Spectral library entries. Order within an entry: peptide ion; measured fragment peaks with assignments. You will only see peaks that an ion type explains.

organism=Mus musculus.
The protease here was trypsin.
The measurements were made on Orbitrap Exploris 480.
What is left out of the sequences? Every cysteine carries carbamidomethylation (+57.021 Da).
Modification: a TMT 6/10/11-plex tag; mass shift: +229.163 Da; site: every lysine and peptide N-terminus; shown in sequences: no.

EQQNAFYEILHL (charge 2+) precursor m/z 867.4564
110.071 98 immonium H
120.081 29 immonium F
136.076 32 immonium Y
186.088 1 internal-NA
215.140 2 internal-EI-28
230.170 16 whole tag
243.136 2 internal-EI
251.150 27 y2-18
265.119 3 internal-YE-28
269.161 50 y2
283.144 4 internal-FY-28
293.112 9 internal-YE
311.140 4 internal-FY
331.218 4 a1
359.213 10 b1
364.234 3 y3-18
382.245 4 y3
440.185 2 internal-FYE
459.277 1 a2
487.272 11 b2
587.331 5 a3
615.330 17 b3
701.373 4 a4
712.343 1 b4-17
729.373 53 b4
772.418 12 a5
800.410 100 b5
919.486 11 a6
947.481 72 b6
1082.552 7 a7
1093.519 3 b7-17
1110.541 22 b7
1211.592 9 a8
1222.564 8 b8-17
1239.584 54 b8
1352.676 10 b9
Certainty: 0.99

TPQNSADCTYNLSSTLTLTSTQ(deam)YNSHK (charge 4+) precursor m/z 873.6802
133.043 10 immonium C(cam)
136.076 69 immonium Y
171.076 12 internal-ST-18
187.144 18 internal-TL-28
189.087 4 internal-ST
197.128 6 internal-TL-18
202.083 4 internal-NS
215.139 18 internal-TL
228.134 11 internal-NL
230.170 24 whole tag
237.123 10 internal-TY-28
265.118 5 internal-TY
274.103 6 internal-SAD
278.113 14 internal-YN
298.176 9 internal-TLT-18
303.222 7 a1
316.186 8 internal-TLT
331.218 41 b1
376.275 39 y1
388.145 5 internal-NSAD
391.197 4 internal-YNL
403.219 5 internal-STLT
513.335 38 y2
528.337 5 a3
556.329 50 b3
600.367 35 y3
613.258 10 internal-PQNSAD
653.350 7 b4-17
670.373 54 b4
697.390 5 y4-17
714.412 37 y4
729.411 11 a5
739.396 40 b5-18
746.391 5 y11-18(2+)
757.405 62 b5
800.448 7 a6
810.433 27 b6-18
828.442 43 b6
877.473 55 y5
926.448 23 b7-17
943.469 100 b7
988.506 11 y6-18
1006.516 34 y6
1075.503 6 a8
1103.499 28 b8
1107.563 40 y7
1186.536 29 b9-18
1194.596 74 y8
1204.548 33 b9
1277.633 16 y9-18
1295.643 100 y9
1349.600 7 b10-18
1367.611 6 b10
1408.729 43 y10
1481.651 12 b11
1491.760 5 y11-18
1509.775 56 y11
1576.713 4 b12-18
1594.746 37 b12
1622.849 17 y12
1723.898 6 y13
1810.932 8 y14
1897.958 9 y15
Certainty: 0.99